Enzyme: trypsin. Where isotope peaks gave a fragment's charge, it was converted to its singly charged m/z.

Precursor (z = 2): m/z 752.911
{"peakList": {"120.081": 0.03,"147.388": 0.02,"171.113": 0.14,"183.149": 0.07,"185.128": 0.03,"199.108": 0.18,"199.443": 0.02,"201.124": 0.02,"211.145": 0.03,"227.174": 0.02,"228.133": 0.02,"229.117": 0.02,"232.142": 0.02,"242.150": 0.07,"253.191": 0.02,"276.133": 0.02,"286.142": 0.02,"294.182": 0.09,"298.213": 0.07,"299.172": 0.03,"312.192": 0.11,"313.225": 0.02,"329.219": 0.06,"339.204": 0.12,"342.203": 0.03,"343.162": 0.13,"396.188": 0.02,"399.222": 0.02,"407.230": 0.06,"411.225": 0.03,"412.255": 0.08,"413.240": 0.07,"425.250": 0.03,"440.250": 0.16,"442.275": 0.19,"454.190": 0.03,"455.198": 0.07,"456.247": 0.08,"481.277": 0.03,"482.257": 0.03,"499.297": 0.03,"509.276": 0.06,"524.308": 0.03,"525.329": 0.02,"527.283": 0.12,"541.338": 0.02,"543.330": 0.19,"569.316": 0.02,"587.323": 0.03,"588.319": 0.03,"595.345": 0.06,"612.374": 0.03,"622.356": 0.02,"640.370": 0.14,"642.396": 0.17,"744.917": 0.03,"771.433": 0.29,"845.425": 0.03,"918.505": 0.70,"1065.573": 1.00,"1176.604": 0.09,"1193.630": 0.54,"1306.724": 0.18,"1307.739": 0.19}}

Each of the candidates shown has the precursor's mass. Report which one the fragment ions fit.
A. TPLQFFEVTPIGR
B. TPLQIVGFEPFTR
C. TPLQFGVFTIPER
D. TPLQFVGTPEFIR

A, peptide TPLQFFEVTPIGR. Matched b and y ions per candidate: 13 for A, 6 for B, 8 for C and 8 for D.

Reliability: very strong
Ions assigned: 120.081 (immonium F) | 171.113 (a2) | 183.149 (int PL-CO) | 199.108 (b2) | 201.124 (int VT) | 211.145 (int PL) | 229.117 (int EV) | 232.142 (y2) | 242.150 (int LQ) | 276.133 (int QF) | 294.182 (b3-H2O) | 312.192 (b3) | 339.204 (int PLQ) | 412.255 (a4) | 425.250 (y4-NH3) | 440.250 (b4) | 442.275 (y4) | 543.330 (y5) | 569.316 (b5-H2O) | 587.323 (b5) | 588.319 (y10-H2O++) | 642.396 (y6) | 771.433 (y7) | 845.425 (b7-H2O) | 918.505 (y8) | 1065.573 (y9) | 1176.604 (y10-NH3) | 1193.630 (y10) | 1306.724 (y11) | 1307.739 (y11 13C)